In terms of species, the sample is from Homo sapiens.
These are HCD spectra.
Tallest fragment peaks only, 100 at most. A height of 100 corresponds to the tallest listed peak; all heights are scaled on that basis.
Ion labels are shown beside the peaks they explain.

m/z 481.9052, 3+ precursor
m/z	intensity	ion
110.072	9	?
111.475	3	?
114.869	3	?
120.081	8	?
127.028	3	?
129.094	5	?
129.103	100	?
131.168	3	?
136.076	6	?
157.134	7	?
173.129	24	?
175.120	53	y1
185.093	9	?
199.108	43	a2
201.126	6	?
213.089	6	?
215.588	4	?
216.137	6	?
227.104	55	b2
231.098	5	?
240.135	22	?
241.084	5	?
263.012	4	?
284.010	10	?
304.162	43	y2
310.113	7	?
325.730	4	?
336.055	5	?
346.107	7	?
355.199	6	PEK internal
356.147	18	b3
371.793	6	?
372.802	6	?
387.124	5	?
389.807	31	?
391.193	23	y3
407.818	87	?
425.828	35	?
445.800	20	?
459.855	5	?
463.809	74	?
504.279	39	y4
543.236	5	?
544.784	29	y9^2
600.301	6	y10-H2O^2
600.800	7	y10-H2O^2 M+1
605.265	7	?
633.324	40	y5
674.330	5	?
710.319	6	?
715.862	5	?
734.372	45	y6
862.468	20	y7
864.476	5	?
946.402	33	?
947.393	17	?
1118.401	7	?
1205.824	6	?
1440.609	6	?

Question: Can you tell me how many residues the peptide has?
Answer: It contains 12 residues.

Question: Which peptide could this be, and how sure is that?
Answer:
  PEEPEKTELSER (confidence 0.99)

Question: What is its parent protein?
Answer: Peptidylprolyl isomerase domain and WD repeat-containing protein 1 (PPWD1, Q96BP3), residues 19 to 30.